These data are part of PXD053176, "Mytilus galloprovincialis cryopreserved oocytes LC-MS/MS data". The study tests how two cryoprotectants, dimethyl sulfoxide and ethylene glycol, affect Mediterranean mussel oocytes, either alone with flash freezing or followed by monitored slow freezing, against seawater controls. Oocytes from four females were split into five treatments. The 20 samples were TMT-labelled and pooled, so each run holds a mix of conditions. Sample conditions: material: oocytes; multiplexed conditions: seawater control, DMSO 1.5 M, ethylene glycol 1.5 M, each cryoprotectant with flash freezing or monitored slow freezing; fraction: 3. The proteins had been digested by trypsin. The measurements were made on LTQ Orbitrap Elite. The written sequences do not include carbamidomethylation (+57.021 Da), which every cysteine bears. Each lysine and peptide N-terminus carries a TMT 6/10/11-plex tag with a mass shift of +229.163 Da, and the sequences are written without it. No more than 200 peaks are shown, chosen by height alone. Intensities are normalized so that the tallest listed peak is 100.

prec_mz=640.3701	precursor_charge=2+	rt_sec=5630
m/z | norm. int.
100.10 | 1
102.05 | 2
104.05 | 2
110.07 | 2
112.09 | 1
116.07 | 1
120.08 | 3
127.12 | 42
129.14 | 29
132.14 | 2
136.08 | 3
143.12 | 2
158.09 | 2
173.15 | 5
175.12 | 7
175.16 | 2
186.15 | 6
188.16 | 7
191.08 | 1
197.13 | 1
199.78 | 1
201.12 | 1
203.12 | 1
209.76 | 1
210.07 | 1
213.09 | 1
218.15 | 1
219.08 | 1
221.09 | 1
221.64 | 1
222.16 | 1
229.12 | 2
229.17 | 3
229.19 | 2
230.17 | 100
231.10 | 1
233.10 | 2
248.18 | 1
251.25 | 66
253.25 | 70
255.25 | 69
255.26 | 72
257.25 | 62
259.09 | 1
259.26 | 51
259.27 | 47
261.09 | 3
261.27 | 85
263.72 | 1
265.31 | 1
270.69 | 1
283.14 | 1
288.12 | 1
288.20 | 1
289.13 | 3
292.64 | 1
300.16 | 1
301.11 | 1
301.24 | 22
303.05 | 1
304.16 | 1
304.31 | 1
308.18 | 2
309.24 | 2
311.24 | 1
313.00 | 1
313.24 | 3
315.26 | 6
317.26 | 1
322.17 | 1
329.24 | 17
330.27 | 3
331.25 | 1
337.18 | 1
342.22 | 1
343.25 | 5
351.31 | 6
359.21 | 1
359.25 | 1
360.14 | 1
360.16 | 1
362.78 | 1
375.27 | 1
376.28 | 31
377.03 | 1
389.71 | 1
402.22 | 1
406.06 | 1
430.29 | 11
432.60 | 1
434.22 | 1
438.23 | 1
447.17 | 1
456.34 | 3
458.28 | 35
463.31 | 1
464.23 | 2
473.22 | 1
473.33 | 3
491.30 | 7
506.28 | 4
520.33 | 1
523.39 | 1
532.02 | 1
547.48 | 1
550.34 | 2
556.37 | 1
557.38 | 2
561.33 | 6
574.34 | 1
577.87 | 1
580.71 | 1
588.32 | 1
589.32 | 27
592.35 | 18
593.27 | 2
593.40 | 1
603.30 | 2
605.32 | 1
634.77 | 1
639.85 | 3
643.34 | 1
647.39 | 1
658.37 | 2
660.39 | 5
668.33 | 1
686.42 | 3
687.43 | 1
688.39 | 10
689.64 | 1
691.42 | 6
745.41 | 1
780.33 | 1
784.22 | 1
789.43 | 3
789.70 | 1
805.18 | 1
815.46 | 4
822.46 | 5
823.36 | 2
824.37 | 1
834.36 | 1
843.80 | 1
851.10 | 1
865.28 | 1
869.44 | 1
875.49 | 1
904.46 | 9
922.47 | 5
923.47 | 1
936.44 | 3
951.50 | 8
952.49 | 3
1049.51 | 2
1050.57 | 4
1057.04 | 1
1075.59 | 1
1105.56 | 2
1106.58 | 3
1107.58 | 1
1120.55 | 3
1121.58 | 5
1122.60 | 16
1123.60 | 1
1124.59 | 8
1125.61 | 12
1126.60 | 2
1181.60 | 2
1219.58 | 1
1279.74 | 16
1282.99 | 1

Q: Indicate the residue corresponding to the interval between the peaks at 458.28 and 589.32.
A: The gap equals 131.04 and corresponds to methionine (M), which has a residue mass of 131.04.

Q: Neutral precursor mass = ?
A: Applying (m/z − 1.00728) × 2 yields 1278.726 Da.

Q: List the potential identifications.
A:
#1 VEMVTDK (almost certain, 99%)

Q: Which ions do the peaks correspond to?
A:
m/z 230.17: cleaved tag
m/z 127.12: reporter
m/z 458.28: b2
m/z 376.28: y1
m/z 129.14: reporter
m/z 589.32: b3
m/z 301.24: a1
m/z 592.35: y3
m/z 329.24: b1
m/z 1279.74: p
m/z 430.29: a2
m/z 688.39: b4
m/z 904.46: b6
m/z 951.50: y6
m/z 491.30: y2
m/z 691.42: y4
m/z 561.33: a3
m/z 822.46: y5
m/z 660.39: a4
m/z 789.43: b5
m/z 104.05: imm. M
m/z 102.05: imm. E
m/z 360.16: internal-EMV
m/z 574.34: y3-H2O
m/z 359.25: y1-NH3
Probably co-isolated: LITEEASMR/2 at m/z 639.85, with y1 175.12, b2 456.34, y4 464.23, b3 557.38, y5 593.27, y7 823.36